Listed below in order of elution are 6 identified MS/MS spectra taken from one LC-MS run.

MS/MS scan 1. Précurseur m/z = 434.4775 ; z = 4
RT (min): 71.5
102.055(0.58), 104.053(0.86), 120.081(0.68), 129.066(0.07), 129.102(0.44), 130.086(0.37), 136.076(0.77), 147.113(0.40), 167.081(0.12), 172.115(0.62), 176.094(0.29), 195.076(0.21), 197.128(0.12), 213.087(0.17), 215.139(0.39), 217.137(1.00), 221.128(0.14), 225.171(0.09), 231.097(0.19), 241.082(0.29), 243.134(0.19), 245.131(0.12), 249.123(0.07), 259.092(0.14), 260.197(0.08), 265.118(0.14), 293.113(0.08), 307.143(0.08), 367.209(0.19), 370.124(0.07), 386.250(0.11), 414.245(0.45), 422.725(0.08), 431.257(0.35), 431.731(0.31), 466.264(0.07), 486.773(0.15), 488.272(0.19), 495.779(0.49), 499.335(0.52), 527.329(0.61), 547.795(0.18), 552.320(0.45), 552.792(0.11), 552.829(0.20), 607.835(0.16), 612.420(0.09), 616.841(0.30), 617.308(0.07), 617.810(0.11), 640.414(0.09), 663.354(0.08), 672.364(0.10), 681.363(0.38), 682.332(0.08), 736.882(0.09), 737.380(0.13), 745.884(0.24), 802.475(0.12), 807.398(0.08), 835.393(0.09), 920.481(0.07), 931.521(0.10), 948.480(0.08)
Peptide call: MLEEELEAMRRSLK - 0.99
Formula: C72H127N21O24S2 | Calculated mass: 1733.8804 Da | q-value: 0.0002 | Source protein: Desmoplakin (Dsp, E9Q557)
Peaks accounted for:
102.055(0.58) (Imm-E), 104.053(0.86) (Imm-M), 120.081(0.68) (?), 129.066(0.07) (?), 129.102(0.44) (y1-H2O), 130.086(0.37) (y1-NH3), 136.076(0.77) (?), 147.113(0.40) (y1), 167.081(0.12) (?), 172.115(0.62) (?), 176.094(0.29) (?), 195.076(0.21) (?), 197.128(0.12) (?), 213.087(0.17) (?), 215.139(0.39) (?), 217.137(1.00) (a2), 221.128(0.14) (?), 225.171(0.09) (?), 231.097(0.19) (?), 241.082(0.29) (?), 243.134(0.19) (?), 245.131(0.12) (b2), 249.123(0.07) (?), 259.092(0.14) (?), 260.197(0.08) (y2), 265.118(0.14) (?), 293.113(0.08) (?), 307.143(0.08) (?), 367.209(0.19) (?), 370.124(0.07) (?), 386.250(0.11) (?), 414.245(0.45) (?), 422.725(0.08) (?), 431.257(0.35) (y7²⁺), 431.731(0.31) (?), 466.264(0.07) (?), 486.773(0.15) (y8-H2O²⁺), 488.272(0.19) (?), 495.779(0.49) (y8²⁺), 499.335(0.52) (?), 527.329(0.61) (?), 547.795(0.18) (?), 552.320(0.45) (y9²⁺), 552.792(0.11) (?), 552.829(0.20) (?), 607.835(0.16) (y10-H2O²⁺), 612.420(0.09) (?), 616.841(0.30) (y10²⁺), 617.308(0.07) (?), 617.810(0.11) (?), 640.414(0.09) (?), 663.354(0.08) (?), 672.364(0.10) (y11-H2O²⁺), 681.363(0.38) (y11²⁺), 682.332(0.08) (?), 736.882(0.09) (y12-H2O²⁺), 737.380(0.13) (y12-H2O²⁺+i), 745.884(0.24) (y12²⁺), 802.475(0.12) (?), 807.398(0.08) (?), 835.393(0.09) (?), 920.481(0.07) (?), 931.521(0.10) (?), 948.480(0.08) (?)
Apparently also in the isolation window: RISGLIYEETRGVLK [z=4] - 414.245: b4; 527.329: b5; 640.414: b6; 802.475: y7; 931.521: y8

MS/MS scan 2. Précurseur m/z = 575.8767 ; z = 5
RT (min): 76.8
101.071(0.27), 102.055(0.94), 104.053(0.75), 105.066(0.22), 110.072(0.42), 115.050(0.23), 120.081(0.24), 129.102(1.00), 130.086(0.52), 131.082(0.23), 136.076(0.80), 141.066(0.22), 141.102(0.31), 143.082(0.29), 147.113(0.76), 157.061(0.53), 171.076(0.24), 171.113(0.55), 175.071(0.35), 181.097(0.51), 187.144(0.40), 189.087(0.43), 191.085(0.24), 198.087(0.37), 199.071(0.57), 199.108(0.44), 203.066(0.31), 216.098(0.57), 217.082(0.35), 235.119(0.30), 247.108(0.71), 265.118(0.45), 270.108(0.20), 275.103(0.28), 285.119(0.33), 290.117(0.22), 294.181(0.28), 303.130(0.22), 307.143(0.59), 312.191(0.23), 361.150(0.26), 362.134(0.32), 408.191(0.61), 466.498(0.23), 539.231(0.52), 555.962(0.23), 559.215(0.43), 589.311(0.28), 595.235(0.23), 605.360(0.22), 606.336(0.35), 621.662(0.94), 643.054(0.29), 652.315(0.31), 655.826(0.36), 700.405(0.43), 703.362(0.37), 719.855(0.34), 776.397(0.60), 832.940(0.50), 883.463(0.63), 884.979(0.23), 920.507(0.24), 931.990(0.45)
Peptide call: EYSQSMASEPTLLQHRVEHLMTC[Carbamidomethyl]K - 0.99
Formula: C121H195N35O40S3 | Calculated mass: 2874.3463 Da | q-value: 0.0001 | Source protein: Epidermal growth factor receptor kinase substrate 8-like protein 3 (Eps8l3, Q91WL0)
Peaks accounted for:
101.071(0.27) (Imm-Q), 102.055(0.94) (a1), 104.053(0.75) (Imm-M), 105.066(0.22) (?), 110.072(0.42) (Imm-H), 115.050(0.23) (?), 120.081(0.24) (?), 129.102(1.00) (y1-H2O), 130.086(0.52) (y1-NH3), 131.082(0.23) (?), 136.076(0.80) (Imm-Y), 141.066(0.22) (?), 141.102(0.31) (?), 143.082(0.29) (?), 147.113(0.76) (y1), 157.061(0.53) (?), 171.076(0.24) (?), 171.113(0.55) (int(PT-CO)), 175.071(0.35) (?), 181.097(0.51) (int(PT-H2O)), 187.144(0.40) (?), 189.087(0.43) (int(SE-CO)), 191.085(0.24) (?), 198.087(0.37) (int(SQ-H2O)), 199.071(0.57) (int(SE-H2O)), 199.108(0.44) (int(PT)), 203.066(0.31) (?), 216.098(0.57) (int(SQ)), 217.082(0.35) (int(SE)), 235.119(0.30) (?), 247.108(0.71) (?), 265.118(0.45) (a2), 270.108(0.20) (?), 275.103(0.28) (b2-H2O), 285.119(0.33) (int(SQS-H2O)), 290.117(0.22) (y2-NH3), 294.181(0.28) (int(PTL-H2O)), 303.130(0.22) (int(SQS)), 307.143(0.59) (y2), 312.191(0.23) (int(PTL)), 361.150(0.26) (?), 362.134(0.32) (b3-H2O), 408.191(0.61) (y3), 466.498(0.23) (?), 539.231(0.52) (y4), 555.962(0.23) (?), 559.215(0.43) (?), 589.311(0.28) (y14³⁺), 595.235(0.23) (b5), 605.360(0.22) (?), 606.336(0.35) (?), 621.662(0.94) (y15³⁺), 643.054(0.29) (?), 652.315(0.31) (y5), 655.826(0.36) (y10²⁺), 700.405(0.43) (?), 703.362(0.37) (?), 719.855(0.34) (y11²⁺), 776.397(0.60) (y12²⁺), 832.940(0.50) (y13²⁺), 883.463(0.63) (y14²⁺), 884.979(0.23) (?), 920.507(0.24) (?), 931.990(0.45) (y15²⁺)

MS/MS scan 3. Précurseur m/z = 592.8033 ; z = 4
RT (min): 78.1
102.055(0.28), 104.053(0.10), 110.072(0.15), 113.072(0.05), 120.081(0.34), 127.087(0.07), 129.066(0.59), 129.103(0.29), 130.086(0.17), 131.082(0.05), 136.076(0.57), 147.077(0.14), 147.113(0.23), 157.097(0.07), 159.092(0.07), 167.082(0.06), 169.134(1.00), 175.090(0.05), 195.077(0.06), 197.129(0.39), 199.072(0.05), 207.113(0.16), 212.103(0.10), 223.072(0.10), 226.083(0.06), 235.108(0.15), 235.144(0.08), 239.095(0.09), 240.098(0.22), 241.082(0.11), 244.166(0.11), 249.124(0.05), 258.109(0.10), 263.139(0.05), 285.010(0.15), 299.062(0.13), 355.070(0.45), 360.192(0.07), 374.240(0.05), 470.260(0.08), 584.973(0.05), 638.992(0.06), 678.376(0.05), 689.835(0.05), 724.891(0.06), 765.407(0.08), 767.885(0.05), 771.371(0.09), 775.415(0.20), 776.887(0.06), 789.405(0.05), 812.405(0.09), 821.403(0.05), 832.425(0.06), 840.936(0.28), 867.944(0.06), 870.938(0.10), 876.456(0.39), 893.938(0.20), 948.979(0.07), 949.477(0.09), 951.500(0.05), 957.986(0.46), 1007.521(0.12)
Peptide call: EQPVYAMTGLRWGSFRDAGVK - 0.90
Formula: C106H162N30O30S | Calculated mass: 2367.1794 Da | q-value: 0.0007 | Source protein: Acylglycerol kinase, mitochondrial (Agk, Q9ESW4)
Peaks accounted for:
102.055(0.28) (a1), 104.053(0.10) (Imm-M), 110.072(0.15) (?), 113.072(0.05) (?), 120.081(0.34) (Imm-F), 127.087(0.07) (?), 129.066(0.59) (int(AG)), 129.103(0.29) (y1-H2O), 130.086(0.17) (y1-NH3), 131.082(0.05) (?), 136.076(0.57) (Imm-Y), 147.077(0.14) (?), 147.113(0.23) (y1), 157.097(0.07) (int(GV)), 159.092(0.07) (Imm-W), 167.082(0.06) (?), 169.134(1.00) (int(PV-CO)), 175.090(0.05) (?), 195.077(0.06) (?), 197.129(0.39) (int(PV)), 199.072(0.05) (?), 207.113(0.16) (int(YA-CO)), 212.103(0.10) (?), 223.072(0.10) (?), 226.083(0.06) (?), 235.108(0.15) (int(YA)), 235.144(0.08) (int(VY-CO)), 239.095(0.09) (?), 240.098(0.22) (b2-H2O), 241.082(0.11) (b2-NH3), 244.166(0.11) (?), 249.124(0.05) (?), 258.109(0.10) (b2), 263.139(0.05) (int(VY)), 285.010(0.15) (?), 299.062(0.13) (?), 355.070(0.45) (?), 360.192(0.07) (int(PVY)), 374.240(0.05) (y4), 470.260(0.08) (?), 584.973(0.05) (?), 638.992(0.06) (y17³⁺), 678.376(0.05) (?), 689.835(0.05) (?), 724.891(0.06) (y13²⁺), 765.407(0.08) (?), 767.885(0.05) (?), 771.371(0.09) (?), 775.415(0.20) (y14²⁺), 776.887(0.06) (?), 789.405(0.05) (?), 812.405(0.09) (?), 821.403(0.05) (?), 832.425(0.06) (y15-NH3²⁺), 840.936(0.28) (y15²⁺), 867.944(0.06) (y16-NH3²⁺), 870.938(0.10) (?), 876.456(0.39) (y16²⁺), 893.938(0.20) (?), 948.979(0.07) (y17-H2O²⁺), 949.477(0.09) (y17-NH3²⁺), 951.500(0.05) (?), 957.986(0.46) (y17²⁺), 1007.521(0.12) (y18²⁺)

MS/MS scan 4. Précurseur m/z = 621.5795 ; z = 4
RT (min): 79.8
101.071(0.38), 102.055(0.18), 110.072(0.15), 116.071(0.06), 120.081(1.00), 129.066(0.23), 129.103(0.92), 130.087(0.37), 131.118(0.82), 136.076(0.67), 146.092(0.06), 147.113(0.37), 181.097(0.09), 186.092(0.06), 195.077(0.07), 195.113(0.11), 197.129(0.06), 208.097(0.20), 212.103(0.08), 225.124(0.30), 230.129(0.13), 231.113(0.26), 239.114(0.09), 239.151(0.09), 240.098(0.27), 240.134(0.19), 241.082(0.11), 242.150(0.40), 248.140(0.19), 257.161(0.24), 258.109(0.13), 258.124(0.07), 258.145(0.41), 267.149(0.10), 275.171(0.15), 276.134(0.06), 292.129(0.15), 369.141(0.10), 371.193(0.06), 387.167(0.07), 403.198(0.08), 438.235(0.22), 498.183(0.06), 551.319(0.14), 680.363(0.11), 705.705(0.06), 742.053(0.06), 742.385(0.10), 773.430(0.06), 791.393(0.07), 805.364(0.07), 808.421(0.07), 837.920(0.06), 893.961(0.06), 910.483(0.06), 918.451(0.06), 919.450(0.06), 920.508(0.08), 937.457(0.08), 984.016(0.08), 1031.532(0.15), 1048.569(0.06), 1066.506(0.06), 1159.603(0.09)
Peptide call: LQQFFNERILKEEQELYQK - 0.99
Formula: C113H175N29O34 | Calculated mass: 2482.2856 Da | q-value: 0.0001 | Source protein: Unconventional myosin-VI (Myo6, Q64331)
Peaks accounted for:
101.071(0.38) (Imm-Q), 102.055(0.18) (Imm-E), 110.072(0.15) (?), 116.071(0.06) (?), 120.081(1.00) (Imm-F), 129.066(0.23) (?), 129.103(0.92) (y1-H2O), 130.087(0.37) (y1-NH3), 131.118(0.82) (?), 136.076(0.67) (Imm-Y), 146.092(0.06) (?), 147.113(0.37) (y1), 181.097(0.09) (?), 186.092(0.06) (?), 195.077(0.07) (?), 195.113(0.11) (?), 197.129(0.06) (?), 208.097(0.20) (?), 212.103(0.08) (?), 225.124(0.30) (b2-NH3), 230.129(0.13) (?), 231.113(0.26) (?), 239.114(0.09) (?), 239.151(0.09) (?), 240.098(0.27) (int(EQ-H2O)), 240.134(0.19) (?), 241.082(0.11) (?), 242.150(0.40) (b2), 248.140(0.19) (int(QF-CO)), 257.161(0.24) (y2-H2O), 258.109(0.13) (int(EQ)), 258.124(0.07) (?), 258.145(0.41) (y2-NH3), 267.149(0.10) (?), 275.171(0.15) (y2), 276.134(0.06) (int(QF)), 292.129(0.15) (int(YQ)), 369.141(0.10) (?), 371.193(0.06) (int(QEL)), 387.167(0.07) (?), 403.198(0.08) (?), 438.235(0.22) (y3), 498.183(0.06) (?), 551.319(0.14) (y4), 680.363(0.11) (y5), 705.705(0.06) (?), 742.053(0.06) (?), 742.385(0.10) (?), 773.430(0.06) (?), 791.393(0.07) (y6-NH3), 805.364(0.07) (?), 808.421(0.07) (y6), 837.920(0.06) (?), 893.961(0.06) (b14-NH3²⁺), 910.483(0.06) (y14²⁺), 918.451(0.06) (?), 919.450(0.06) (y7-H2O), 920.508(0.08) (?), 937.457(0.08) (y7), 984.016(0.08) (y15²⁺), 1031.532(0.15) (?), 1048.569(0.06) (?), 1066.506(0.06) (y8), 1159.603(0.09) (?)

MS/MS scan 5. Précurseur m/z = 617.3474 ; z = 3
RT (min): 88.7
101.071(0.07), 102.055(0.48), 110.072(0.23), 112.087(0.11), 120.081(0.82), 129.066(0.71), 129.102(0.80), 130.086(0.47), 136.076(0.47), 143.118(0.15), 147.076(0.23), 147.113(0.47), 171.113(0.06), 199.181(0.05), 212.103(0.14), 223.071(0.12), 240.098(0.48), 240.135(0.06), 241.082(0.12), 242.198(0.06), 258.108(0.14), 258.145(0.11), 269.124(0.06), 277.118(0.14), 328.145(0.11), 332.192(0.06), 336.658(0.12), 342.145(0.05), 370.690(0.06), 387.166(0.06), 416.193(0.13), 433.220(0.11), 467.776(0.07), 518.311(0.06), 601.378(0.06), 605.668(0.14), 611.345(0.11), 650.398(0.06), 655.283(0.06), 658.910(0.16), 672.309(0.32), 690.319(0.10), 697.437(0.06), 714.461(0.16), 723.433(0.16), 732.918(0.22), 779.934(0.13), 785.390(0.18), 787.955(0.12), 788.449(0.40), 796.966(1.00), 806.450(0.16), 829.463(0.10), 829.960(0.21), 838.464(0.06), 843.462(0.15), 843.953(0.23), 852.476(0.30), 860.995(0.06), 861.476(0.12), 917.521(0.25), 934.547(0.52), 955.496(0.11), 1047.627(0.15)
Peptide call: EQFERILGYIRLGQK - 0.99
Formula: C84H136N24O23 | Calculated mass: 1849.0210 Da | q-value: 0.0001 | Source protein: Aldehyde dehydrogenase X, mitochondrial (Aldh1b1, Q9CZS1)
Peaks accounted for:
101.071(0.07) (Imm-Q), 102.055(0.48) (a1), 110.072(0.23) (?), 112.087(0.11) (Imm-R-NH3), 120.081(0.82) (Imm-F), 129.066(0.71) (?), 129.102(0.80) (y1-H2O), 130.086(0.47) (y1-NH3), 136.076(0.47) (Imm-Y), 143.118(0.15) (int(LG-CO)), 147.076(0.23) (?), 147.113(0.47) (y1), 171.113(0.06) (int(LG)), 199.181(0.05) (?), 212.103(0.14) (?), 223.071(0.12) (?), 240.098(0.48) (b2-H2O), 240.135(0.06) (?), 241.082(0.12) (b2-NH3), 242.198(0.06) (?), 258.108(0.14) (b2), 258.145(0.11) (y2-NH3), 269.124(0.06) (?), 277.118(0.14) (int(FE)), 328.145(0.11) (?), 332.192(0.06) (y3), 336.658(0.12) (b5-H2O²⁺), 342.145(0.05) (?), 370.690(0.06) (?), 387.166(0.06) (b3-H2O), 416.193(0.13) (?), 433.220(0.11) (int(FER)), 467.776(0.07) (y8²⁺), 518.311(0.06) (?), 601.378(0.06) (y5), 605.668(0.14) (?), 611.345(0.11) (p-H2O³⁺), 650.398(0.06) (y11-NH3²⁺), 655.283(0.06) (?), 658.910(0.16) (y11²⁺), 672.309(0.32) (b5-H2O), 690.319(0.10) (b5), 697.437(0.06) (y6-NH3), 714.461(0.16) (y6), 723.433(0.16) (y12²⁺), 732.918(0.22) (?), 779.934(0.13) (?), 785.390(0.18) (b6-H2O), 787.955(0.12) (y13-H2O²⁺), 788.449(0.40) (?), 796.966(1.00) (y13²⁺), 806.450(0.16) (?), 829.463(0.10) (?), 829.960(0.21) (?), 838.464(0.06) (?), 843.462(0.15) (b14-H2O²⁺), 843.953(0.23) (b14-NH3²⁺), 852.476(0.30) (?), 860.995(0.06) (y14²⁺), 861.476(0.12) (?), 917.521(0.25) (y8-NH3), 934.547(0.52) (y8), 955.496(0.11) (b8-H2O), 1047.627(0.15) (y9)

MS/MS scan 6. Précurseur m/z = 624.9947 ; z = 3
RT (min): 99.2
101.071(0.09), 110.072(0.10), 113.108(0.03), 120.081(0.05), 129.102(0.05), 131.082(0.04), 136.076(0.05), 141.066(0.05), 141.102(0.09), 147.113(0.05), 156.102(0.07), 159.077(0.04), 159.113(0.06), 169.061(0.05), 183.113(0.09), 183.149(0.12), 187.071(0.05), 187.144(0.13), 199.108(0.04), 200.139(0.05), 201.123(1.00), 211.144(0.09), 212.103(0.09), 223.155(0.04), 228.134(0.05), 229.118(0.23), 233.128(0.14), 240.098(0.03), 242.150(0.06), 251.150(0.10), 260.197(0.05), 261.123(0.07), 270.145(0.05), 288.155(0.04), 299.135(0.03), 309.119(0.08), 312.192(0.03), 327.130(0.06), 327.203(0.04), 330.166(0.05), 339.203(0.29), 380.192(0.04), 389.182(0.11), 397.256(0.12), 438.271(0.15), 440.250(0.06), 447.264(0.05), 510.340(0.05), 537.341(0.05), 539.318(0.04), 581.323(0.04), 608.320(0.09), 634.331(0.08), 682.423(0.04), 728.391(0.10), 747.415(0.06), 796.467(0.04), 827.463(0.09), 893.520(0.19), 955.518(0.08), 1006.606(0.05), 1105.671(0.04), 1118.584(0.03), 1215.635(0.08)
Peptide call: EGASVTLPYQVFFMRK - 0.99
Formula: C87H133N21O23S | Calculated mass: 1871.9604 Da | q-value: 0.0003 | Source protein: Unconventional myosin-VIIb (Myo7b, Q99MZ6)
Peaks accounted for:
101.071(0.09) (Imm-Q), 110.072(0.10) (?), 113.108(0.03) (?), 120.081(0.05) (Imm-F), 129.102(0.05) (y1-H2O), 131.082(0.04) (?), 136.076(0.05) (Imm-Y), 141.066(0.05) (?), 141.102(0.09) (?), 147.113(0.05) (y1), 156.102(0.07) (?), 159.077(0.04) (a2), 159.113(0.06) (?), 169.061(0.05) (b2-H2O), 183.113(0.09) (?), 183.149(0.12) (?), 187.071(0.05) (b2), 187.144(0.13) (?), 199.108(0.04) (?), 200.139(0.05) (?), 201.123(1.00) (?), 211.144(0.09) (?), 212.103(0.09) (?), 223.155(0.04) (?), 228.134(0.05) (?), 229.118(0.23) (?), 233.128(0.14) (?), 240.098(0.03) (b3-H2O), 242.150(0.06) (?), 251.150(0.10) (?), 260.197(0.05) (?), 261.123(0.07) (?), 270.145(0.05) (?), 288.155(0.04) (?), 299.135(0.03) (?), 309.119(0.08) (?), 312.192(0.03) (?), 327.130(0.06) (b4-H2O), 327.203(0.04) (?), 330.166(0.05) (?), 339.203(0.29) (?), 380.192(0.04) (?), 389.182(0.11) (?), 397.256(0.12) (?), 438.271(0.15) (?), 440.250(0.06) (?), 447.264(0.05) (?), 510.340(0.05) (?), 537.341(0.05) (?), 539.318(0.04) (?), 581.323(0.04) (y4), 608.320(0.09) (y9²⁺), 634.331(0.08) (?), 682.423(0.04) (?), 728.391(0.10) (y5), 747.415(0.06) (?), 796.467(0.04) (?), 827.463(0.09) (y6), 893.520(0.19) (?), 955.518(0.08) (y7), 1006.606(0.05) (?), 1105.671(0.04) (?), 1118.584(0.03) (y8), 1215.635(0.08) (y9)
Apparently also in the isolation window: DITPLQVVLPNTALHLK [z=3] - 229.118: b2; 260.197: y2; 330.166: b3; 397.256: y3; 510.340: y4; 682.423: y6; 796.467: y7; 893.520: y8; 1006.606: y9; 1105.671: y10

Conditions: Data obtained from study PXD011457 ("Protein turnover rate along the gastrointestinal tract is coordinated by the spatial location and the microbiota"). The specimen is from Mus musculus. Epithelial cells were lysed in boiling SDS buffer, digested with LysC by FASP and fractionated by SAX into pH fractions. Mucus samples were prepared by FASP with guanidinium chloride. Analysis was by nanoLC-MS/MS on a Q Exactive. Sample conditions: fraction: SAX fraction pH 3. Fragmented using HCD.